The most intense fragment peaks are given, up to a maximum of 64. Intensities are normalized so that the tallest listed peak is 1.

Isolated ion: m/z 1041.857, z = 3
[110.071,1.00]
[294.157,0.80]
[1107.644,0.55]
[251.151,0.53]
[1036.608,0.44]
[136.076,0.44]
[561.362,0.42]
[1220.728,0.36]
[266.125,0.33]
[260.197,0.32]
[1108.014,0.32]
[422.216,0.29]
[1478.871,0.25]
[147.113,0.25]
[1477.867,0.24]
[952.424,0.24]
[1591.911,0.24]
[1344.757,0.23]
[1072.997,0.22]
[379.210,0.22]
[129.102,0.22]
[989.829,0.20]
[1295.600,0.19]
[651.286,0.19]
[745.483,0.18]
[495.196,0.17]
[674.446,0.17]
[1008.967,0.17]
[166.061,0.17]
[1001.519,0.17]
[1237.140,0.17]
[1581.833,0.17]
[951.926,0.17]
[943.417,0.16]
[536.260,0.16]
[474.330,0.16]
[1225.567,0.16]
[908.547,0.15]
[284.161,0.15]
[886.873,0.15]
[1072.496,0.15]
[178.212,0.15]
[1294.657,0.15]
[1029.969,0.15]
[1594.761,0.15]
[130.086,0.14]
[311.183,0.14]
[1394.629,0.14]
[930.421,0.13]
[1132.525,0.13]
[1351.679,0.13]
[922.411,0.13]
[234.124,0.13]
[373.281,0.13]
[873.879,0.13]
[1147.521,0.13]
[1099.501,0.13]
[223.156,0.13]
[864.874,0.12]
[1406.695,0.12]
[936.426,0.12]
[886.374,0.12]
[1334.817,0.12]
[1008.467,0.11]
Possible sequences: unassigned
Neutral mass: 3122.549 Da

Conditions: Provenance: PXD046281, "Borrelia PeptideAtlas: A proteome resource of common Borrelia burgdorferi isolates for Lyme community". Organism(s): Borreliella burgdorferi. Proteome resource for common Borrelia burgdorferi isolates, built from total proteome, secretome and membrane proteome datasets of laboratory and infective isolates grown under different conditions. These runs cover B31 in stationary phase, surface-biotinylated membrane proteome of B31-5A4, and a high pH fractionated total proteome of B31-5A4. Sample details: run type: fraction series; strain: B31-5A4; extract: total proteome, high pH reversed-phase fractionation; fraction: fraction 10.